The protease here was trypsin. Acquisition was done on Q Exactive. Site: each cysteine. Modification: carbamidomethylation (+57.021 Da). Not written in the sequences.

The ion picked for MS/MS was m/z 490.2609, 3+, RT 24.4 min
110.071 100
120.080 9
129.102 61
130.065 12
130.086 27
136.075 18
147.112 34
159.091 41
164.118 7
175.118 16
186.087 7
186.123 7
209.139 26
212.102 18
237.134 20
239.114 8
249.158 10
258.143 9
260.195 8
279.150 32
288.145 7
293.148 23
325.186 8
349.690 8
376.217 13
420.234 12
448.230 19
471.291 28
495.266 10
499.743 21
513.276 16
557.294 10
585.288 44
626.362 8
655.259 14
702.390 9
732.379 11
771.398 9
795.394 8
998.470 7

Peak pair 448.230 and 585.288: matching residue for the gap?
The match is histidine (H): gap 137.058, residue mass 137.059.

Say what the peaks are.
147.112,y1 +K
260.195,y2 +L
471.291,y4 +PN
771.398,y7 +AND
448.230,b3 +RQY
585.288,b4 +H
293.148,b4++
349.690,b5++ +L
998.470,b8 +AND
499.743,b8++
129.102,y1-H2O
130.086,y1-NH3
420.234,a3
557.294,a4
186.087,internal AN
212.102,internal PN
325.186,internal PNL
110.071,Imm-H
136.075,Imm-Y

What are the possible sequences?
RQYHLANDPNLK (0.99)
Probably mixed in: HVCGSNWIHTQK, charge 3, m/z 489.57; its peaks: b2 237.134, y3 376.217, y4 513.276, y5 626.362, b6 655.259